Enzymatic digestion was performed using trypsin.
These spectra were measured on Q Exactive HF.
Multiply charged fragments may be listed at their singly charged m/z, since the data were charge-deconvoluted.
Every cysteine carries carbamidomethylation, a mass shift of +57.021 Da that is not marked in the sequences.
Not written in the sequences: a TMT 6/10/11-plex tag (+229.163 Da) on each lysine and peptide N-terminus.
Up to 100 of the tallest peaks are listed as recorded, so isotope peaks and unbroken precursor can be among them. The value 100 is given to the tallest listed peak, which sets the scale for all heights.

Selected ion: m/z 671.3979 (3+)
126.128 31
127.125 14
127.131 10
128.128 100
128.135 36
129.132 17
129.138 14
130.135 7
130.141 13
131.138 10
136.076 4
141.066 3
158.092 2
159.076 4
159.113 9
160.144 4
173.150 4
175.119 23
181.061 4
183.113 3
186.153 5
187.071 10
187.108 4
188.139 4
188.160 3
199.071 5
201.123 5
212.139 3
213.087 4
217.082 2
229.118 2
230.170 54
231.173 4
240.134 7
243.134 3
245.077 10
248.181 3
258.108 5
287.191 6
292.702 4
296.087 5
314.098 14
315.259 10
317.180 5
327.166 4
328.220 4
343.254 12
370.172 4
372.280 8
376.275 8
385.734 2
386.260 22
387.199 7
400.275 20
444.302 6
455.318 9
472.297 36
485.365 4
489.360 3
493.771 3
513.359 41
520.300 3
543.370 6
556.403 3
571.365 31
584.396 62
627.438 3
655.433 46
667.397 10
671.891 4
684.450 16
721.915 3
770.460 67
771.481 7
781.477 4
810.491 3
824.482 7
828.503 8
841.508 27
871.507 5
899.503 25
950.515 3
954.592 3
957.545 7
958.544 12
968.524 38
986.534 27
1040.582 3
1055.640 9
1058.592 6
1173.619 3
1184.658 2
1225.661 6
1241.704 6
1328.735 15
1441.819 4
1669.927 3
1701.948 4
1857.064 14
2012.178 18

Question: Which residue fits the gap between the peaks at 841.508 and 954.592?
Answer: Gap: 113.084 | Match: leucine or isoleucine (L/I) | Residue mass: 113.084

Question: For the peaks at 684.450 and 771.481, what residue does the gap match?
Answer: Spacing 87.031 -> serine (S), residue mass 87.032.

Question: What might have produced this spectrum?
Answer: LEVISGETLPKPDR
Reliability: 0.99
Competing matches: none close

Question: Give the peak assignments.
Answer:
| m/z | ion |
|---|---|
| 126.13 | tag reporter |
| 127.13 | tag reporter |
| 127.13 | tag reporter |
| 128.13 | tag reporter |
| 128.14 | tag reporter |
| 129.13 | tag reporter |
| 129.14 | tag reporter |
| 130.14 | tag reporter |
| 130.14 | tag reporter |
| 131.14 | tag reporter |
| 158.09 | y1-NH3 |
| 175.12 | y1 |
| 230.17 | tag ion |
| 231.17 | tag ion 13C |
| 315.26 | a1 |
| 343.25 | b1 |
| 370.17 | y3-NH3 |
| 387.20 | y3 |
| 444.30 | a2 |
| 472.30 | b2 |
| 543.37 | a3 |
| 571.37 | b3 |
| 667.40 | int PKPD |
| 684.45 | b4 |
| 771.48 | b5 |
| 810.49 | b6-H2O |
| 824.48 | y5-NH3 |
| 828.50 | b6 |
| 841.51 | y5 |
| 954.59 | y6 |
| 957.55 | b7 |
| 1040.58 | b8-H2O |
| 1055.64 | y7 |
| 1058.59 | b8 |
| 1241.70 | y9 |
| 1328.74 | y10 |
| 1441.82 | y11 |
| 1669.93 | y13 |
| 2012.18 | prec |

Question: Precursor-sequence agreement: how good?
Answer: theoretical_mz=671.3979; error=0.0 ppm.

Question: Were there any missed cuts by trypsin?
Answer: Zero missed sites.

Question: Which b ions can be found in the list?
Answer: b1, b2, b3, b4, b5, b6, b7 and b8.

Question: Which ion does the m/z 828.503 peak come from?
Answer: m/z: 828.503 | Ion: b6 | Description: the first 6 residues (LEVISG), charge 1+